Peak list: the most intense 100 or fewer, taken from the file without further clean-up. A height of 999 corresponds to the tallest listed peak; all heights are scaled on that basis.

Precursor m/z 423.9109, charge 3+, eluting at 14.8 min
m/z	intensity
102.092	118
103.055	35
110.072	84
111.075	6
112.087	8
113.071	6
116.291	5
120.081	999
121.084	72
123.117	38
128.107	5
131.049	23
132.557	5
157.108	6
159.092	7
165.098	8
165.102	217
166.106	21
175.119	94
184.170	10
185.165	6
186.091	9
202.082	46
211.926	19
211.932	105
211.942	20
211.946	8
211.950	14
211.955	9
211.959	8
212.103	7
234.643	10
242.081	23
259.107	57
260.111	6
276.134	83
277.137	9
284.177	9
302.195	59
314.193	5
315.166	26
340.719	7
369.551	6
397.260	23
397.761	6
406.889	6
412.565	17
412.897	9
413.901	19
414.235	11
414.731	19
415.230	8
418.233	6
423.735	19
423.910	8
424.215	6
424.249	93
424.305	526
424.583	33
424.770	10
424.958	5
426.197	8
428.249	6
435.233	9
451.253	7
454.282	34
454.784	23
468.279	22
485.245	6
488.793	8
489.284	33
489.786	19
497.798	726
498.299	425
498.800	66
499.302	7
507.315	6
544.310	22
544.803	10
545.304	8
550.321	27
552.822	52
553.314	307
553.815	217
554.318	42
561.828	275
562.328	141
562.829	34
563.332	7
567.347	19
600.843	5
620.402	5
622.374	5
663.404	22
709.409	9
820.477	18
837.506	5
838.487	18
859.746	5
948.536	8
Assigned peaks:
H immonium: 110.072
H immonium iso1: 111.075
R-NH3 immonium: 112.087
F immonium: 120.081
F immonium iso1: 121.084
y1-H2O: 157.108
y1: 175.119
internal SN: 202.082
y3 2+: 234.643
b2-NH3: 259.107
b2-NH3 iso1: 260.111
b2: 276.134
b2 iso1: 277.137
y4 2+: 284.177
y2-NH3: 314.193
internal SNL: 315.166
y5 2+: 340.719
y6 2+: 397.260
y6 2+ iso1: 397.761
parent-NH3 3+: 418.233
parent 3+: 423.910
internal SNLI: 428.249
y3-NH3: 451.253
y7 2+: 454.282
y7 2+ iso1: 454.784
y3: 468.279
y8-H2O 2+: 488.793
y8-NH3 2+: 489.284
y8-NH3 2+ iso1: 489.786
y8 2+: 497.798
y8 2+ iso1: 498.299
y8 2+ iso2: 498.800
y8 2+ iso3: 499.302
y4-NH3: 550.321
y9-H2O 2+: 552.822
y9-NH3 2+: 553.314
y9-NH3 2+ iso1: 553.815
y9-NH3 2+ iso2: 554.318
y9 2+: 561.828
y9 2+ iso1: 562.328
y9 2+ iso2: 562.829
y9 2+ iso3: 563.332
y4: 567.347
y5-NH3: 663.404
Top candidate: FQSNLIVHRR, secure
Modifications: none
Elemental formula: C56H92N20O14
Monoisotopic mass: 1268.7102 Da
Error: +0.5 ppm
Order not shown by the fragments: H8-R9

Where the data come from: The sample was prepared from Homo sapiens. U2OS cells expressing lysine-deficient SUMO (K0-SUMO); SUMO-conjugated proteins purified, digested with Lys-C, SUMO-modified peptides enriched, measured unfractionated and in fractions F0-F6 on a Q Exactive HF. Recorded for this sample: strain: U2OS; material: cells; extract: SUMO-modified peptides enriched; method: Q Exactive HF, fractionated; fraction: fraction 6. Fragmented using HCD.